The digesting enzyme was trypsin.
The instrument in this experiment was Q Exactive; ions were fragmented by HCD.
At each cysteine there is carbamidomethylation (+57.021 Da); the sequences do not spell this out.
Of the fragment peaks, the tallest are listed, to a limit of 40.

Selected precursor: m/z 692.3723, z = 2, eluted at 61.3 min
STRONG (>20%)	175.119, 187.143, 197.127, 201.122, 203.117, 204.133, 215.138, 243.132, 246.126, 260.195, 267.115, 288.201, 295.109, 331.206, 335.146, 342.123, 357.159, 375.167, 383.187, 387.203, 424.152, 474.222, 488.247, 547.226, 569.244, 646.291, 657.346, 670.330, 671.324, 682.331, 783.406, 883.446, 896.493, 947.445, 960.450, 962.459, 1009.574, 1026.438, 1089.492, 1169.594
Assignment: ITCLLIGNHSAGK [near certain]
Mods: only the fixed ones
Calculated monoisotopic mass: 1382.7340 Da
Error: -2.9 ppm
Neutral mass: 1382.730 Da
What each peak is:
187.143  a2
197.127  b2-H2O
204.133  y2
215.138  b2
357.159  b3-H2O
375.167  b3
387.203  internal-CLL
488.247  b4
670.330  y7
783.406  y8
896.493  y9
1009.574  y10
1169.594  y11